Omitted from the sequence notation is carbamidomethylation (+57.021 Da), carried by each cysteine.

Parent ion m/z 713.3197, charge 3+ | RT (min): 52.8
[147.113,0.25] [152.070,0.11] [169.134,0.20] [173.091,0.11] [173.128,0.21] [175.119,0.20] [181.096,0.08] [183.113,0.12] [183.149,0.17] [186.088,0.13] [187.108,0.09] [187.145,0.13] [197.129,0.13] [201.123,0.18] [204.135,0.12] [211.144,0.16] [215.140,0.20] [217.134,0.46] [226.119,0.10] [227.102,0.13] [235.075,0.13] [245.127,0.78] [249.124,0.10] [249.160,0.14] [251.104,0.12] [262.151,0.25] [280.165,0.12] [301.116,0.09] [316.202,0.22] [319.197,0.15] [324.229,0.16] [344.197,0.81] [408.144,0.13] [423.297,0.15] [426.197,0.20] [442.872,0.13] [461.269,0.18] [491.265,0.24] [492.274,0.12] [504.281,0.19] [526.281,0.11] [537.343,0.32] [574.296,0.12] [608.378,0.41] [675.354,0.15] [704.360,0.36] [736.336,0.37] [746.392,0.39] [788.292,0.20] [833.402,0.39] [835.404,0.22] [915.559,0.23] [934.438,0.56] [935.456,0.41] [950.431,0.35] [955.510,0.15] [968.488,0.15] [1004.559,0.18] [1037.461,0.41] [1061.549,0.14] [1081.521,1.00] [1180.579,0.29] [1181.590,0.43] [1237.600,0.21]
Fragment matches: 1037.46 is y(10); 736.34 is y(7); 950.43 is y(9); 147.11 is y(1); 835.40 is y(8); 788.29 is b(7); 201.12 is y(2)-NH3; 461.27 is y(5); 319.20 is y(3); 235.08 is b(2); 187.11 is y(4)-NH3^2+
First choice: M[+15.9949]SSFGDFISLSDVCDAATAK (prob. 0.90)
Chemical formula: C90H140N22O34S2
Cleavages seen: 9 of 19
Protein: AICARFT/IMPCHase bienzyme (ANACAC_02685, B0MGH2)
Species: Anaerostipes caccae

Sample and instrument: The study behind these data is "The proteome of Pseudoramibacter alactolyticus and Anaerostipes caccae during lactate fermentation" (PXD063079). The study's record names Anaerostipes caccae and Pseudoramibacter alactolyticus. Sample conditions: material: cells; time: mid-exponential phase. Digested with trypsin. Acquired on Q Exactive with HCD.